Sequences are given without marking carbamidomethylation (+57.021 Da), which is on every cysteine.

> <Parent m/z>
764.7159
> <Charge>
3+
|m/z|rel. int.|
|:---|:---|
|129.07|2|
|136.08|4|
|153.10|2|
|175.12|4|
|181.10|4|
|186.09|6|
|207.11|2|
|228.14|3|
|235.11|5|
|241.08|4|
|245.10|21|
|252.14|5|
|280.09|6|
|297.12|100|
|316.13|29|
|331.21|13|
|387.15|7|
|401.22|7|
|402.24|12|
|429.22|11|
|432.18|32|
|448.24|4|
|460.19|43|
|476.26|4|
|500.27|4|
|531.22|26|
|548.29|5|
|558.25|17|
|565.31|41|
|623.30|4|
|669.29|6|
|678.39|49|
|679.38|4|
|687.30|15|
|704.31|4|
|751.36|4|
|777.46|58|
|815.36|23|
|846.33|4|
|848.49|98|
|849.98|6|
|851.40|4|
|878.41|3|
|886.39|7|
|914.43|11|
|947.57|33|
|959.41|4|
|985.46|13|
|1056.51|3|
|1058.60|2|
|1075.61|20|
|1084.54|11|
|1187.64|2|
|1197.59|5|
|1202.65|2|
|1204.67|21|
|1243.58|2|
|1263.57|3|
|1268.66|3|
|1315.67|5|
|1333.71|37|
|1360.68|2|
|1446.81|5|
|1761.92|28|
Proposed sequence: [Gln->pyro-Glu]-QGQYAPM[Oxidation]AIEEQVAVIYAGVR 0.99
PTMs: cyclisation to pyroglutamate on the N-terminus and oxidation on M7; Molecular formula: C102H158N26O32S; Precursor mass error: +0.1 ppm; Backbone bonds with an ion: 15 of 20; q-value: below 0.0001; Precursor neutral mass: 2291.126 Da; Residues the ladder does not order: Q1-Q3, P6-A8, G19-V20
Matched peaks:
129.07	internal AG
136.08	imm. Y
175.12	y(1)
186.09	internal GQ
207.11	internal YA-CO
235.11	internal YA
280.09	b(3)-NH3
297.12	b(3)
316.13	internal APM[Oxidation]
331.21	y(3)
387.15	internal EEQ
402.24	y(4)
432.18	a(4)
460.19	b(4)
531.22	b(5)
548.29	y(5)-NH3
565.31	y(5)
678.39	y(6)
687.30	internal PM[Oxidation]AIEE
777.46	y(7)
846.33	b(8)
848.49	y(8)
947.57	y(9)
959.41	b(9)
1058.60	y(10)-NH3
1075.61	y(10)
1187.64	y(11)-NH3
1204.67	y(11)
1333.71	y(12)
1446.81	y(13)
1761.92	y(16)

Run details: The sample under study is from Sus scrofa domesticus. Sample details: material: spermatozoa. Enzymatic digestion was performed using trypsin. MS/MS acquired on TripleTOF 5600.